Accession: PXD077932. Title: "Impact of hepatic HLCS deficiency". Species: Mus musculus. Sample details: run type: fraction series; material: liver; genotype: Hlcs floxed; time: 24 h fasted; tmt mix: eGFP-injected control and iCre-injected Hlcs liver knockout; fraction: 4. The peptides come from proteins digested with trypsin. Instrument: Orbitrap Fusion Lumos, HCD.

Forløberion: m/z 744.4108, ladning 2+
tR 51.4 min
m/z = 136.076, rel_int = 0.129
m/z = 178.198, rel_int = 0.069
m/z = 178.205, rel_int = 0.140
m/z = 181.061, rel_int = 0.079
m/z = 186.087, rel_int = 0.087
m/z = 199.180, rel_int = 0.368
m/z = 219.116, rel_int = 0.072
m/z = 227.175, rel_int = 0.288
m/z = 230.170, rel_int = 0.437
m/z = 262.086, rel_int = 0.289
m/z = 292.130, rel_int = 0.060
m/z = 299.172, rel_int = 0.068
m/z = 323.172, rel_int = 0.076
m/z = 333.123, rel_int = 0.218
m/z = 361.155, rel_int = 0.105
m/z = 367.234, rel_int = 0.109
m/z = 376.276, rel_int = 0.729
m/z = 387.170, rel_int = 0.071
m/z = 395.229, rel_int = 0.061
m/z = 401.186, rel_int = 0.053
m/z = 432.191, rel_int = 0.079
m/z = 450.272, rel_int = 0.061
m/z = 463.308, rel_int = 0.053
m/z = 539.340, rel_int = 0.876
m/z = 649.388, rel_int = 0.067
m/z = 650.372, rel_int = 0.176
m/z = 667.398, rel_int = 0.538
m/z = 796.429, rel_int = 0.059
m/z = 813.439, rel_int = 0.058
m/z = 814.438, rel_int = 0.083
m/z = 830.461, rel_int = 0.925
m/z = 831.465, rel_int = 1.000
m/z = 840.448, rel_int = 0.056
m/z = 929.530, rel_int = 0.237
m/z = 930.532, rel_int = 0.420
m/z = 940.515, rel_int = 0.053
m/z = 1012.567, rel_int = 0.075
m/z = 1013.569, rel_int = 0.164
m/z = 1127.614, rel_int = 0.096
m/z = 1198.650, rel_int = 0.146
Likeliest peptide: LLANM(ox)VYQYK(tmt), 99%
PTMs: oxidation on M5 and a TMT 6/10/11-plex tag on K10
Formula: C66[13C]4H111N14[15N]O18S
Monoisotopic mass: 1486.8057 Da
Share of listed intensity explained: 67%
Bond coverage: 6 of 9
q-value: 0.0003
Protein match: Proteasome subunit beta type-5 (Psmb5, O55234)
Protein positions: 141-150
Organism: Mus musculus
Measured neutral mass: 1486.807 Da
Order not shown by the fragments: A3-M5
Marked peaks: y1 at 376.276; y2 at 539.340; y3 at 667.398; y4 at 830.461; y5 at 929.530; b2 at 227.175; y3-H2O at 649.388; y3-NH3 at 650.372; y4-NH3 at 813.439; y6-CH4SO at 1012.567; b4-NH3 at 395.229; a2 at 199.180; internal-AN at 186.087; internal-NM(ox) at 262.086; internal-YQ at 292.130; internal-LAN at 299.172; internal-ANM(ox) at 333.123; internal-NM(ox)V at 361.155; internal-ANM(ox)V at 432.191; Y immonium at 136.076; tag ion at 230.170